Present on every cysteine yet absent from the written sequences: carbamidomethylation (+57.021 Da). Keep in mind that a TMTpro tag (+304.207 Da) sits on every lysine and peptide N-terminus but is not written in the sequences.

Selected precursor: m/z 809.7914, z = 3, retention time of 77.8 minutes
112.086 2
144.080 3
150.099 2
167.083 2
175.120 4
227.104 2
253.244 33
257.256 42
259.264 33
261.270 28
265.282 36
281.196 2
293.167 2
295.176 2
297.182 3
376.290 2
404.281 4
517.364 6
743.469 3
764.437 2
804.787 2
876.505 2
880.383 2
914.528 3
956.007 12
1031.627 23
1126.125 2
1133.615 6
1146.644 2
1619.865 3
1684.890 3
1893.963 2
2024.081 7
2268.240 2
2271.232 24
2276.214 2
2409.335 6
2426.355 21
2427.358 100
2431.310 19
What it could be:
* VIPENGPAAQDPNNVKR, highly likely, 90%
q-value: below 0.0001
Observed mass: 2426.352 Da
Stretches of unproven order: P3-E4, N5-G6, P7-Q10, P12-K16
Ions assigned: 112.086 = immonium R-NH3; 175.120 = y1; 376.290 = a1; 404.281 = b1; 517.364 = b2; 743.469 = b4; 914.528 = b6; 956.007 = y15^2; 1031.627 = y6; 1146.644 = y7; 1684.890 = y13; 1893.963 = y15-NH3; 2024.081 = y16; 2427.358 = precursor

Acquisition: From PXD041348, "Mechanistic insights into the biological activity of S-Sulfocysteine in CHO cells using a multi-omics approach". Taxonomy: Cricetulus griseus. Experimental condition: run type: fraction series; strain: CHO-K1 GS; material: cells; extract: tryptic peptides, high pH reversed-phase fraction; fraction: fraction 3. Proteolysis was carried out with trypsin. The mass spectrometer used for acquisition was timsTOF Pro.